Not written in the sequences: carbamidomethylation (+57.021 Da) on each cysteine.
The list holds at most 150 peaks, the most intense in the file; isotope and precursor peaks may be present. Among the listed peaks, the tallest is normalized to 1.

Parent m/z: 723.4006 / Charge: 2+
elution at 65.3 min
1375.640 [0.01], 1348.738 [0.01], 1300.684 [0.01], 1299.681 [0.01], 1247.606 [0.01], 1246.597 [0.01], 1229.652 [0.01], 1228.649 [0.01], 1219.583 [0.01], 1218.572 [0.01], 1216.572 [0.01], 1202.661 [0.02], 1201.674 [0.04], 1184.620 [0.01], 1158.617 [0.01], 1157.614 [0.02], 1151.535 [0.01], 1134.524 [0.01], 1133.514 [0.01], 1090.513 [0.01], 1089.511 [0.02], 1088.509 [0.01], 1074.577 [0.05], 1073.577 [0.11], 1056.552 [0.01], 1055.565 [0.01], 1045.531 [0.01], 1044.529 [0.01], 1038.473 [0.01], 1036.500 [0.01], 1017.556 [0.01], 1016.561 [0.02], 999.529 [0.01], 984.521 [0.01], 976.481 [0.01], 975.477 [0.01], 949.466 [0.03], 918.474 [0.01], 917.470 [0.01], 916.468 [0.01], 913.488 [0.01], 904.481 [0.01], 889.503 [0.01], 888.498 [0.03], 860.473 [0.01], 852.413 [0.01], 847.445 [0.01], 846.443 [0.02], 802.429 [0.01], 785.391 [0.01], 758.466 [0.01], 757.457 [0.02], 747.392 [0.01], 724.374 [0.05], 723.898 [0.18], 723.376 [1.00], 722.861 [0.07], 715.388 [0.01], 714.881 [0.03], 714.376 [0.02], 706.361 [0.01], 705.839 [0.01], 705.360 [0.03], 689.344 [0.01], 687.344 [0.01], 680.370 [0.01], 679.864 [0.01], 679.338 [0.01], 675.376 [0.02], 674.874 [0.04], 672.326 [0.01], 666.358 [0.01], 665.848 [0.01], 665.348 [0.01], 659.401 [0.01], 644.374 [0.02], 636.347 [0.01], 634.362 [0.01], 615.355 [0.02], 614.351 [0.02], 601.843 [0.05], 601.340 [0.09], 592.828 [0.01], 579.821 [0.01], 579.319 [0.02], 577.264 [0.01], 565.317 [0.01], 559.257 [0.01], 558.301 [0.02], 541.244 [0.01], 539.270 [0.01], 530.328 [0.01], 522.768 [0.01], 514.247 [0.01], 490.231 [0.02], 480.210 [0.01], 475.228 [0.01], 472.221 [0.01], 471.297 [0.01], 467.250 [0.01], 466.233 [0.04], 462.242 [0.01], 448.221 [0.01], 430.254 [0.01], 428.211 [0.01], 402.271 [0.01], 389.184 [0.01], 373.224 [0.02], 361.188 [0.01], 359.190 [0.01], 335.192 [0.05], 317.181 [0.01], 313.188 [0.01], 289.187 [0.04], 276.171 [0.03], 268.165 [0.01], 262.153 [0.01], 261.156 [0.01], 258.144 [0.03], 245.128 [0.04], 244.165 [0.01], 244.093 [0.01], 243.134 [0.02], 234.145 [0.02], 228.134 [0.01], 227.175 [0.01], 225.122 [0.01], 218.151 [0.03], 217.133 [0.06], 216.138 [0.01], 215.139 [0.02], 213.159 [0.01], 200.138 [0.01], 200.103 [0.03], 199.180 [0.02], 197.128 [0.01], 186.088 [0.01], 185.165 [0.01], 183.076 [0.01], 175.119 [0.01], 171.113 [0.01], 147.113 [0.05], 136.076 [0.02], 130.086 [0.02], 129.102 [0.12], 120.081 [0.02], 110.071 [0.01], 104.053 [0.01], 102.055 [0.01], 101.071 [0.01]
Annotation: y1 (147.113), y2 (218.151), y3 (289.187), y4 (402.271), y5 (530.328), y6 (644.374), y7 (757.457), y8 (888.498), y9 (1016.561), y10 (1073.577), y11 (1201.674), y11(2+) (601.340), y12 (1348.738), y12(2+) (674.874), b2 (245.128), b3 (373.224), b5 (558.301), b6 (689.344), b7 (802.429), b8 (916.468), b9 (1044.529), b9(2+) (522.768), b10 (1157.614), b11 (1228.649), b12 (1299.681), y1-H2O (129.102), y1-NH3 (130.086), y2-H2O (200.138), y9-NH3 (999.529), y10-NH3 (1056.552), y11-NH3(2+) (592.828), y12-NH3(2+) (666.358), a2 (217.133), parent-NH3(2+) (714.881), internal GQ (186.088), internal LN (228.134), internal FK (276.171), internal QIA (313.188), imm Q (101.071), imm M (104.053), imm F (120.081), y11(2+) M+1 (601.843), y12(2+) M+1 (675.376), parent-NH3(2+) M+1 (715.388), y7 M+1 (758.466), y8 M+1 (889.503), y9 M+1 (1017.556), b9 M+1 (1045.531), y10 M+1 (1074.577), b10 M+1 (1158.617), b11 M+1 (1229.652), b12 M+1 (1300.684)
ID: PFKGQMLNQIAAK (prob. 0.99)
Modifications: none | Elemental formula: C65H108N18O17S | Calculated monoisotopic mass: 1444.7861 Da | Precursor error: +0.4 ppm | Share of listed intensity explained: 35% | Bond coverage: 12 of 12 | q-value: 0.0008 | Protein: Phosphoribosylaminoimidazole-succinocarboxamide synthase (purC, A0A139LFQ4) | Location: 68-80 | Precursor neutral mass: 1444.787 Da | Order not shown by the fragments: none

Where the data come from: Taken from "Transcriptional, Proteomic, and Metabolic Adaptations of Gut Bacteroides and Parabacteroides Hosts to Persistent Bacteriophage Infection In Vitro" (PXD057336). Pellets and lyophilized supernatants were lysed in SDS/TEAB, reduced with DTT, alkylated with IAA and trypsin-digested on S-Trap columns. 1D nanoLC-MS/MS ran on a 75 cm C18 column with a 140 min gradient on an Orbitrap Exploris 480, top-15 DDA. For digestion, trypsin was used. The instrument in this experiment was Orbitrap Exploris 480; ions were fragmented by HCD.